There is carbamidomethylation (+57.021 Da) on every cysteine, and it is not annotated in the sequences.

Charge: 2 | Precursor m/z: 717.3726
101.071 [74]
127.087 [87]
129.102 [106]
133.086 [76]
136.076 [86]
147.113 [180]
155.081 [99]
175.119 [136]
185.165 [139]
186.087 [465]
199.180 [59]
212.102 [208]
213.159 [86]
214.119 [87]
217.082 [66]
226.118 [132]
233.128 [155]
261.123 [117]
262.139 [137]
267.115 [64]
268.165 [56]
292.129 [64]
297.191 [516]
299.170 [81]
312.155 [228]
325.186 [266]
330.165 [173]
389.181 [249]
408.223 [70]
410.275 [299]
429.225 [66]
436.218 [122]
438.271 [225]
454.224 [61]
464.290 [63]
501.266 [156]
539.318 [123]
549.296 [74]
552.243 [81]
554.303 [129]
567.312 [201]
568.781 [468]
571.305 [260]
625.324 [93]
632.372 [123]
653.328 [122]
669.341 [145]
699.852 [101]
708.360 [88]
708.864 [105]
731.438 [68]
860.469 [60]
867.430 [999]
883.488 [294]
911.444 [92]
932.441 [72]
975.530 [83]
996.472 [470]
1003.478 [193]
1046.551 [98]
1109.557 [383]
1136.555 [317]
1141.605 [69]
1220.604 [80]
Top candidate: GPGLLEPTDAGGPPR
Certainty: 99%
Modifications: none
Formula: C62H100N18O21
Precursor mass error: -0.3 ppm
Intensity explained: 46%
Bonds covered: 7 of 14
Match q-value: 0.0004
From protein: Scavenger receptor class F member 2 (SCARF2, Q96GP6)
Location: 752-766
Order not fixed by the main ion series: G1-P2, P7-D9, A10-P14
Annotation:
101.071 [74] none
127.087 [87] a2
129.102 [106] none
133.086 [76] none
136.076 [86] none
147.113 [180] none
155.081 [99] b2
175.119 [136] y1
185.165 [139] none
186.087 [465] internal-AGG
199.180 [59] none
212.102 [208] b3
213.159 [86] none
214.119 [87] none
217.082 [66] none
226.118 [132] none
233.128 [155] none
261.123 [117] none
262.139 [137] none
267.115 [64] none
268.165 [56] internal-PGL
292.129 [64] none
297.191 [516] a4
299.170 [81] none
312.155 [228] none
325.186 [266] b4
330.165 [173] none
389.181 [249] none
408.223 [70] none
410.275 [299] a5
429.225 [66] none
436.218 [122] none
438.271 [225] b5
454.224 [61] none
464.290 [63] none
501.266 [156] none
539.318 [123] a6
549.296 [74] b6-H2O
552.243 [81] none
554.303 [129] y6
567.312 [201] b6
568.781 [468] none
571.305 [260] none
625.324 [93] none
632.372 [123] none
653.328 [122] none
669.341 [145] none
699.852 [101] none
708.360 [88] prec-H2O^2
708.864 [105] prec-NH3^2
731.438 [68] none
860.469 [60] none
867.430 [999] y9
883.488 [294] none
911.444 [92] none
932.441 [72] none
975.530 [83] none
996.472 [470] y10
1003.478 [193] none
1046.551 [98] none
1109.557 [383] y11
1136.555 [317] none
1141.605 [69] none
1220.604 [80] none
Likely interfering peptide: PYQYPALTPEQK (2+, m/z 717.87): 147.113 is y1; 261.123 is b2; 389.181 is b3; 501.266 is y4; 552.243 is b4; 883.488 is y8; 1046.551 is y9

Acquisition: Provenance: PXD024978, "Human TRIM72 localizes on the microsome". The sample was prepared from Homo sapiens. Sample details: strain: HEK293T; material: TRIM72-bound microvesicle fraction (size exclusion chromatography); genotype: overexpression of 2xStrep-tagged human TRIM72; time: 48 h after transfection; extract: streptactin affinity purification and size exclusion fraction, FASP digest. Proteins were subjected to digestion with trypsin. Peptides were fragmented with HCD and the spectra were recorded on Q Exactive.